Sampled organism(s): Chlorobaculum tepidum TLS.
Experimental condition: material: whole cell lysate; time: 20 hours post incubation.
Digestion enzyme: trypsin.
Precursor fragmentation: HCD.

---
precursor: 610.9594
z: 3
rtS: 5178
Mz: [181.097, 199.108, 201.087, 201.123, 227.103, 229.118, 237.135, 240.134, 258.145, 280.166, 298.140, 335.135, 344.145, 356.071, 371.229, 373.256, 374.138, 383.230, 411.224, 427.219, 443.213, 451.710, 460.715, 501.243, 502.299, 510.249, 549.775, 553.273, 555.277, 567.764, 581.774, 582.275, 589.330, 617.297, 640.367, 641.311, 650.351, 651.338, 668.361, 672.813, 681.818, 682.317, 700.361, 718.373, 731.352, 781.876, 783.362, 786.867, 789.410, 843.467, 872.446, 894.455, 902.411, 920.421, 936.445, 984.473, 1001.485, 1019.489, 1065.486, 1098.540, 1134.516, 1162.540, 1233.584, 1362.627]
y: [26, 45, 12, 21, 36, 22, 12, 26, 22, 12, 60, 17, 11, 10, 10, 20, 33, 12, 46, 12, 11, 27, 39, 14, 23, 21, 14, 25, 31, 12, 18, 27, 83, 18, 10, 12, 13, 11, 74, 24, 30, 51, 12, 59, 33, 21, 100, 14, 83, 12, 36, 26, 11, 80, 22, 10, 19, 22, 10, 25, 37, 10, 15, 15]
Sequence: GNPTVEVDVHTESSFGR (almost certain, 99%)
Chemical formula: C77H119N23O29; Matched intensity: 38%; Backbone bonds with an ion: 10 of 16; Protein match: Enolase 2 (eno2, Q8KG25); Protein's organism: Chlorobaculum tepidum
Interpreted peaks: y7 = 783.362; y8 = 920.421; y6 = 682.317; y8++ = 460.715; y10 = 1134.516; y13++ = 731.352; y12++ = 681.818; y8-H2O++ = 451.710; y5 = 553.273; y12-H2O++ = 672.813; y9 = 1019.489; y14++ = 781.876; y9++ = 510.249; y9-H2O = 1001.485; y11++ = 617.297; y11 = 1233.584; y12 = 1362.627; y9-H2O++ = 501.243; int PTVEVD = 641.311; int PTVE = 427.219; y10++ = 567.764; y8-H2O = 902.411; int VEVD = 443.213; int EVD = 344.145
Probably co-isolated: KEPAELPEM[Oxidation]AESEVVR/3 at m/z 610.64, with b2 = 258.145; y3 = 373.256; y4 = 502.299; b5 = 555.277; y5 = 589.330; b6 = 668.361; y6 = 718.373; y7 = 789.410; b8 = 894.455; y8 = 936.445; y9 = 1065.486; y10 = 1162.540